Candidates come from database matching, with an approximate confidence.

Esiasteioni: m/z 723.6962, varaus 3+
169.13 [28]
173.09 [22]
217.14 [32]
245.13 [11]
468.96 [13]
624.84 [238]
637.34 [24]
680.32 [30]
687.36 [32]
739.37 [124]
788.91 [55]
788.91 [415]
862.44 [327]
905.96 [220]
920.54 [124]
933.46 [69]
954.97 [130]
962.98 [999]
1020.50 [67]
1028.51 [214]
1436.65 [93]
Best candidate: IMNSFVNDIFERIAGEASR
Confidence: 0.90
Chemical formula: C94H149N27O30S
Monoisotopic mass: 2168.0684 Da
Error: -0.8 ppm
Matched intensity: 68%
Cleavages seen: 7 of 18
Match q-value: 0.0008
Measured neutral mass: 2168.067 Da
Order not fixed by the main ion series: N7-D8, I9-R19
Peak annotations:
ion	m/z
a2	217.14
b2	245.13
y11(2+)	624.84
y13(2+)	739.37
y14(2+)	788.91
y15(2+)	862.44
y16(2+)	905.96
y17(2+)	962.98
y18(2+)	1028.51

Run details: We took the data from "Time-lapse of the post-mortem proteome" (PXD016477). Sample organism: Mus musculus. The sample: strain: CBB6F1; material: mandible (dentary); genotype: wild type; treatment: post-mortem at 21 °C; time: 24 h post-mortem. Proteolytic enzyme: trypsin. Mass spectrometer used: Q Exactive.